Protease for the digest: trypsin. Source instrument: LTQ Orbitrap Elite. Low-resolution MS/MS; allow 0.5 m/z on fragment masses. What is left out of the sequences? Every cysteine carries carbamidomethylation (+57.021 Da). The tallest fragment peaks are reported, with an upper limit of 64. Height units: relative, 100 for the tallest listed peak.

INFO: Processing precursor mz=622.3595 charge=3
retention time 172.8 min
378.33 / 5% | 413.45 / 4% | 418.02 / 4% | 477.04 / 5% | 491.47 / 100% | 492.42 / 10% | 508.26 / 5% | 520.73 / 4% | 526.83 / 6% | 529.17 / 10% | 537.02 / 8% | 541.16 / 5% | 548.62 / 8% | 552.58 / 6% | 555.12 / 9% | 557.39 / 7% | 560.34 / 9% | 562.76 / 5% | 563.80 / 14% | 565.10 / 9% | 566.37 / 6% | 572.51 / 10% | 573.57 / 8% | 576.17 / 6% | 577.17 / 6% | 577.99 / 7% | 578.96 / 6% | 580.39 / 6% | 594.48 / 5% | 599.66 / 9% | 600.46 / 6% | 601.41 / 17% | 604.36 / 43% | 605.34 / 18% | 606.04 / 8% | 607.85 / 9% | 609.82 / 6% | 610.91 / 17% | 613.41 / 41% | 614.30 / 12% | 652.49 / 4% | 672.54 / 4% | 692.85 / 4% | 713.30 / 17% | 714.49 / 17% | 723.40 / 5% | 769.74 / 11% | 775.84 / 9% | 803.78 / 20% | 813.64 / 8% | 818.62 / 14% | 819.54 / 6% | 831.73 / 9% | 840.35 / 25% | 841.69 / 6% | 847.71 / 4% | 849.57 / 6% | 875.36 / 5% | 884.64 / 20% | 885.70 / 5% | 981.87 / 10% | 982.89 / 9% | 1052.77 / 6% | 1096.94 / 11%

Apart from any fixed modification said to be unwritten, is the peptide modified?
No, none.

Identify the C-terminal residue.
Lysine, symbol K.

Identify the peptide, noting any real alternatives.
EVVLDNVDPAVLDLIIK
Certainty: 99%
Could also be: none

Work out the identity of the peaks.
ion	m/z
y9++ or b9++	491.47
b8 or y8	884.64
b15++	803.78
y6	714.49
y13++	713.30
y5	601.41
y14++ or b7	769.74
y10	1096.94
y9	981.87
y7	813.64
b10	1052.77
b6-H2O	652.49

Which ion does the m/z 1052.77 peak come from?
m/z 1052.77 = b10; the first 10 residues (EVVLDNVDPA), charge 1+.

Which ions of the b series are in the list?
b10 and b15.